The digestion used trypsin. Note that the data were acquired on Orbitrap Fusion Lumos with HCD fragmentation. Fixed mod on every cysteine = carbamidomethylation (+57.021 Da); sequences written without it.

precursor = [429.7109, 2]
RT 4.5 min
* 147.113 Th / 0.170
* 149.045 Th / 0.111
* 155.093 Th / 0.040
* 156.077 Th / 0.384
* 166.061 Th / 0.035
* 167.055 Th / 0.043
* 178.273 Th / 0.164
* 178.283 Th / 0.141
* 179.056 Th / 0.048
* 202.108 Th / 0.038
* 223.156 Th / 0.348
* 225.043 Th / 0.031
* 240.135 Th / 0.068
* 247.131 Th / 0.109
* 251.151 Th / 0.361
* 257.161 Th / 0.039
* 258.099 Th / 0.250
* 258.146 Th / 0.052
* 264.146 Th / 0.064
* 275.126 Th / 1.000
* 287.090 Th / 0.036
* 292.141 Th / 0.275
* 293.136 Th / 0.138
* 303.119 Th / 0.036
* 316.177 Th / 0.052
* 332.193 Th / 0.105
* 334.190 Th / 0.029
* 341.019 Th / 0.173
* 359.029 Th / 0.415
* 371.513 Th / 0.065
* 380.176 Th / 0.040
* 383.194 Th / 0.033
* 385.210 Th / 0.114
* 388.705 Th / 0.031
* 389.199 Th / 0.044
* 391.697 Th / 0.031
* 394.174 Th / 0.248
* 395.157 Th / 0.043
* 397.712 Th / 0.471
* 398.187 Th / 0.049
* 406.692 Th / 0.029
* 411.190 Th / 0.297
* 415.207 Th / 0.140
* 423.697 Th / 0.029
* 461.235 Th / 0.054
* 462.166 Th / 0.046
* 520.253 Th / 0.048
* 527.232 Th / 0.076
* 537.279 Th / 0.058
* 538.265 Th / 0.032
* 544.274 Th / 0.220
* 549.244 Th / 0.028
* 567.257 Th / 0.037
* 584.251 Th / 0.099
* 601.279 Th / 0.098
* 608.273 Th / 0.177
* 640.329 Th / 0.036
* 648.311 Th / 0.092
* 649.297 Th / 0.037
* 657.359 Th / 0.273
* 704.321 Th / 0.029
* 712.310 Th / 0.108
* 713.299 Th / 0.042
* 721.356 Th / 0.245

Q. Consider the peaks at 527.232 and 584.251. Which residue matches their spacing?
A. Spacing 57.019 -> glycine (G), residue mass 57.021.

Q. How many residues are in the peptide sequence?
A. Length: 7 residues.

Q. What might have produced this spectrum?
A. HLM[Oxidation]EGQK
Estimated probability: 0.99

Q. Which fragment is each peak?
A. y1 at 147.113, y3 at 332.193, y4 at 461.235, y5 at 608.273, y6 at 721.356, b2 at 251.151, b3 at 398.187, b4 at 527.232, b5 at 584.251, b6 at 712.310, y2-H2O at 257.161, y2-NH3 at 258.146, y5-CH4SO at 544.274, y6-CH4SO at 657.359, b3-CH4SO at 334.190, b3-H2O at 380.176, b5-CH4SO at 520.253, b6-CH4SO at 648.311, a2 at 223.156, prec-CH4SO²⁺ at 397.712, int(M[Oxidation]EGQ) at 462.166

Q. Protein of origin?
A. Transcriptional regulator Kaiso (ZBTB33, Q86T24, Homo sapiens), residues 408 to 414.